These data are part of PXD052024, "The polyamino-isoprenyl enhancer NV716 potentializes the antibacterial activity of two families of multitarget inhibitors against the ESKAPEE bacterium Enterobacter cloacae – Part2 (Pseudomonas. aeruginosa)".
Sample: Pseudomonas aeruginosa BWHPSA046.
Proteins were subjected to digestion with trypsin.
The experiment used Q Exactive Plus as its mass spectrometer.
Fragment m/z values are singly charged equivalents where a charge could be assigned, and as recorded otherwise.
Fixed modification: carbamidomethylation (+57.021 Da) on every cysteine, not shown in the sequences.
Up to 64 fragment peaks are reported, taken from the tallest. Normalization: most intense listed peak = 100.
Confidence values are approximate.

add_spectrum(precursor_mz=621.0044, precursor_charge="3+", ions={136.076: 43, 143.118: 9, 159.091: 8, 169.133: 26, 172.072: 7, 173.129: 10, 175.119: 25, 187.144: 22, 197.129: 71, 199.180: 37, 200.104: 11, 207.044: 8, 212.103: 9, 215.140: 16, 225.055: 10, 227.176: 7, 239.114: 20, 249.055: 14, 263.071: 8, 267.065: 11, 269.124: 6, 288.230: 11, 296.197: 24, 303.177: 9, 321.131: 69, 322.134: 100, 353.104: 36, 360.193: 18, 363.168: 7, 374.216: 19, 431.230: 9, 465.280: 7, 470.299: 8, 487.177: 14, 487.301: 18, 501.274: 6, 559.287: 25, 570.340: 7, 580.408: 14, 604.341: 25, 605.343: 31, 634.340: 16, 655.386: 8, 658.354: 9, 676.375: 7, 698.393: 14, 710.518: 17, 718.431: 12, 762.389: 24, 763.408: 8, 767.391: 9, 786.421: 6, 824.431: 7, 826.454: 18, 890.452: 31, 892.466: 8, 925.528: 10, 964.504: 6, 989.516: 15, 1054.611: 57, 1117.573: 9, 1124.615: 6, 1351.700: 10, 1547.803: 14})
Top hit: LTVPVYAQVQQM[Oxidation]LAQR
Probability correct: 99%
Elemental formula: C82H137N23O24S; Calculated mass: 1859.9928 Da; Cleavages seen: 12 of 15; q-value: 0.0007; Precursor neutral mass: 1859.991 Da; Residues whose order the peaks leave open: L1-T2, P4-V5, Y6-A7
Matched peaks:
- 136.08: imm. Y
- 175.12: y1
- 187.14: a2
- 197.13: b2-H2O
- 215.14: b2
- 296.20: b3-H2O
- 303.18: y2
- 360.19: internal-PVY
- 363.17: internal-YAQ
- 374.22: y3
- 431.23: internal-PVYA
- 487.30: y4
- 559.29: y9(2+)
- 570.34: y5-CH4SO
- 634.34: y5
- 655.39: b6-H2O
- 658.35: internal-PVYAQV
- 698.39: y6-CH4SO
- 762.39: y6
- 826.45: y7-CH4SO
- 890.45: y7
- 925.53: y8-CH4SO
- 989.52: y8
- 1117.57: y9
- 1124.62: y10-CH4SO
- 1351.70: y11
- 1547.80: y13